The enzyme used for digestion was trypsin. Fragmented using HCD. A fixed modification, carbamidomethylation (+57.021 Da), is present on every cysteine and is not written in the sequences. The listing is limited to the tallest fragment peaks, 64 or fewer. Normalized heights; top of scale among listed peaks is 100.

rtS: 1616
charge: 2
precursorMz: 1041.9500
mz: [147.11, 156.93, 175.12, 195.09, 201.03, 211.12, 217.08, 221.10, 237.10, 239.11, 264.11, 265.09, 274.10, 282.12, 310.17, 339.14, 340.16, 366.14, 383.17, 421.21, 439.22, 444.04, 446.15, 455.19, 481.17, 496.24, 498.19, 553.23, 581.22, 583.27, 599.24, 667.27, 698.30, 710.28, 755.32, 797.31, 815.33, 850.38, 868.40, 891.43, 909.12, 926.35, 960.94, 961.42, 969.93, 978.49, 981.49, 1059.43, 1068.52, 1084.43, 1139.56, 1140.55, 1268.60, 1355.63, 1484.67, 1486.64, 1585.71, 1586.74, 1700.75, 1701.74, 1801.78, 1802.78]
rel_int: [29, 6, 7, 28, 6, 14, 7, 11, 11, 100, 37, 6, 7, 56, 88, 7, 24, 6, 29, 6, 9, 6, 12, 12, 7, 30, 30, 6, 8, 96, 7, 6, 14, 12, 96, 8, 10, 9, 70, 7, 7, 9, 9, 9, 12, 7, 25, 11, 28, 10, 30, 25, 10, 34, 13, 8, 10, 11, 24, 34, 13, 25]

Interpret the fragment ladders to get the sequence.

Neutral mass 2081.885 Da (precursor m/z 1041.9500, 2+).

Beginning at water plus a proton (19.018), read the y ions from the C-terminus:
y1 147.11: +128.09 = K
y2 310.17: +163.06 = Y
y3 439.22: +129.05 = E
y4 496.24: +57.02 = G
y5 583.27: +87.03 = S
y6 698.30: +115.03 = D
y7 755.32: +57.02 = G
y8 868.40: +113.08 = L/I
y9 981.49: +113.09 = L/I
y10 1068.52: +87.03 = S
y11 1139.56: +71.04 = A
y12 1268.60: +129.04 = E
y13 1355.63: +87.03 = S
y14 1484.67: +129.04 = E
y15 1585.71: +101.04 = T
y16 1700.75: +115.04 = D
y17 1801.78: +101.03 = T
Step from the final y ion to the whole peptide (MH+): 281.11 = a gap of unknown composition

The b series is read from the N-terminus and starts from a proton (1.007):
b(n) 282.12: +281.11 = a gap of unknown composition
b(n) 383.17: +101.05 = T
b(n) 498.19: +115.02 = D
b(n) 599.24: +101.05 = T

Result: [281.11 Da]TDTESEASLLGDSGEYK, incomplete where a mass is shown. Each L may be isoleucine.

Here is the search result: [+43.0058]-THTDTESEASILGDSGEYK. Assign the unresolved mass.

Gap 281.11 -> [+43.0058]-TH (281.112)
Calculated mass 2081.903 Da; observed 2081.885 Da.

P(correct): 90%
Matched peaks: 147.11 -> y1, 310.17 -> y2, 439.22 -> y3, 496.24 -> y4, 583.27 -> y5, 698.30 -> y6, 755.32 -> y7, 868.40 -> y8, 981.49 -> y9, 1068.52 -> y10, 1139.56 -> y11, 1268.60 -> y12, 1355.63 -> y13, 1484.67 -> y14, 1585.71 -> y15, 1700.75 -> y16, 1801.78 -> y17, 969.93 -> y18²⁺, 282.12 -> b2, 383.17 -> b3, 498.19 -> b4, 599.24 -> b5, 421.21 -> y3-H2O, 960.94 -> y18-H2O²⁺, 961.42 -> y18-NH3²⁺, 264.11 -> b2-H2O, 581.22 -> b5-H2O, 710.28 -> b6-H2O, 797.31 -> b7-H2O, 926.35 -> b8-H2O, 1084.43 -> b10-H2O, 211.12 -> internal HT-CO, 217.08 -> internal TD, 221.10 -> internal HT-H2O, 239.11 -> internal HT, 274.10 -> internal SGE, 455.19 -> internal HTDT, 1701.74 -> y16+i, 1802.78 -> y17+i